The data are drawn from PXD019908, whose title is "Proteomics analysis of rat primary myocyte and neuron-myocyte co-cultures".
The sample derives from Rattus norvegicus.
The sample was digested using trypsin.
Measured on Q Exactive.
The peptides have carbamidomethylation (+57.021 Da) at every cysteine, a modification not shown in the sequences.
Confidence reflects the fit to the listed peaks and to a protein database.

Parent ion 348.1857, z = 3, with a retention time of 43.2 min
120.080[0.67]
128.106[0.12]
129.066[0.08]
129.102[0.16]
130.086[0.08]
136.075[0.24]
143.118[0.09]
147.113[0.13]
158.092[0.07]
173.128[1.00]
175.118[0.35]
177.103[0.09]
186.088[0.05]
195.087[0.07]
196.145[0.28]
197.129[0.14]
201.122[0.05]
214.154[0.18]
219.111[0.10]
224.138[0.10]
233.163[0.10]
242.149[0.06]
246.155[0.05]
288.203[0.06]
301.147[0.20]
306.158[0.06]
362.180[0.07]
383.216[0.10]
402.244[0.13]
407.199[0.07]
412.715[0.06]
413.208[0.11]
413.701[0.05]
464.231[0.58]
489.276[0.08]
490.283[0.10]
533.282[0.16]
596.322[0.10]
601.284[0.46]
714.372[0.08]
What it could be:
- SIQIHGTMR, probability 0.99
Chemical formula: C43H75N15O13S; Monoisotopic mass: 1041.5389 Da; Intensity explained: 51%; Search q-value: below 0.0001; Protein: Extended synaptotagmin 2 (Esyt2, A0ABK0L8J3); Organism: Rattus norvegicus
Assignments: y1-NH3 = 158.092, a2 = 173.128, y1 = 175.118, int(HG) = 195.087, b2 = 201.122, int(IQ-CO) = 214.154, int(IQ) = 242.149, y5(2+) = 301.147, y2 = 306.158, y3 = 407.199, y7-H2O(2+) = 412.715, y7-NH3(2+) = 413.208, y4 = 464.231, y5 = 601.284, y6 = 714.372